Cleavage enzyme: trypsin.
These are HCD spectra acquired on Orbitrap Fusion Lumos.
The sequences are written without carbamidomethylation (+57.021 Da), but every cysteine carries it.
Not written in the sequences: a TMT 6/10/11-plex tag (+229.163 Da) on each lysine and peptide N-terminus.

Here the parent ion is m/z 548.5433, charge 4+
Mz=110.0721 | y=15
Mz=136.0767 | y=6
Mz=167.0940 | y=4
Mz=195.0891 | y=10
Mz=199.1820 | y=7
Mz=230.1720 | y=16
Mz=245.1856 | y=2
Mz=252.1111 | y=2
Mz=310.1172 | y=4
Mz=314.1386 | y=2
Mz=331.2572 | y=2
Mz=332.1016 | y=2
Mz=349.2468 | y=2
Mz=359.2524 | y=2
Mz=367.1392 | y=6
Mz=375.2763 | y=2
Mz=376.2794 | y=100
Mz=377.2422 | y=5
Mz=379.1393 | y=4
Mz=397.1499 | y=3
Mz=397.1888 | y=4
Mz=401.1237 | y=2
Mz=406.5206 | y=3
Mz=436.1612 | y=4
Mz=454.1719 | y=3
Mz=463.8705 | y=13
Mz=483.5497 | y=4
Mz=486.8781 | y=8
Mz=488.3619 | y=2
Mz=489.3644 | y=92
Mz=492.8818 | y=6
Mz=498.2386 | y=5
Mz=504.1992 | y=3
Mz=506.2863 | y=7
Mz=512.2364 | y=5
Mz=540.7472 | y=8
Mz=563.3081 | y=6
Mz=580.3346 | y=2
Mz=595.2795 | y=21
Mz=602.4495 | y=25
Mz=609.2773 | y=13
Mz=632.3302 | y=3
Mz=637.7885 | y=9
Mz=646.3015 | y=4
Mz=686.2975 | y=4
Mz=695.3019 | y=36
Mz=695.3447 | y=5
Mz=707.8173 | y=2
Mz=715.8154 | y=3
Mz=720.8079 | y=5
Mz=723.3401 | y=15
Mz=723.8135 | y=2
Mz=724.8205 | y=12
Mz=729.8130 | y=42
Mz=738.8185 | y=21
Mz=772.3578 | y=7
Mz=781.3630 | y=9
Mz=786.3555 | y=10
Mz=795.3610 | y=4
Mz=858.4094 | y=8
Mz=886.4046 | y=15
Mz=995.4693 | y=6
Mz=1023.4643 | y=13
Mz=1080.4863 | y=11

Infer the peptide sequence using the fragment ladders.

In neutral form, the 4+ precursor at m/z 548.5433 has a mass of 2190.144 Da.

From the C-terminus, the y series, with water plus one proton (19.018) as its origin:
y1 376.2794: +357.2616 = K(+229.16)
y2 489.3644: +113.0850 = L/I
y3 602.4495: +113.0851 = L/I
MH+ minus the last y ion: 1588.70 = an unassigned stretch

b series, read from the N-terminus, beginning at a proton (1.007):
b1 377.2422: +376.2349 = F with the terminal +229.16
b2 506.2863: +129.0441 = E
b3 563.3081: +57.0218 = G
b4 723.3401: +160.0320 = C(+57.02)
b5 886.4046: +163.0645 = Y
b6 1023.4643: +137.0597 = H
b7 1080.4863: +57.0220 = G

Given the precursor mass, the b ion at 1080.4863 and the y ion at 602.4495 break bonds that are 509.22 apart: an unassigned stretch

What the steps support is FEGCYHG[509.22]LLK; they leave the rest open. I and L are not distinguished.

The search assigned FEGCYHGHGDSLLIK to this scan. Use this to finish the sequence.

HGDSL weighs 509.223, for the gap of 509.22.
Calculated mass 2190.130 Da; observed 2190.144 Da.

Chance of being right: 99%
Fragment annotation: 110.0721 = immonium H, 136.0767 = immonium Y, 167.0940 = int HG-CO, 195.0891 = int HG, 230.1720 = whole tag, 245.1856 = y2²⁺, 252.1111 = int GHG, 310.1172 = int HGD, 349.2468 = a1, 359.2524 = y1-NH3, 367.1392 = int GHGD, 376.2794 = y1, 377.2422 = b1, 397.1499 = int HGDS, 406.5206 = b8³⁺, 463.8705 = b10³⁺, 489.3644 = y2, 492.8818 = b11³⁺, 506.2863 = b2, 512.2364 = b6²⁺, 540.7472 = b7²⁺, 563.3081 = b3, 602.4495 = y3, 609.2773 = b8²⁺, 637.7885 = b9²⁺, 686.2975 = b10-H2O²⁺, 695.3019 = b10²⁺, 695.3447 = a4, 723.3401 = b4, 729.8130 = b11-H2O²⁺, 738.8185 = b11²⁺, 786.3555 = b12-H2O²⁺, 795.3610 = b12²⁺, 858.4094 = a5, 886.4046 = b5, 995.4693 = a6, 1023.4643 = b6, 1080.4863 = b7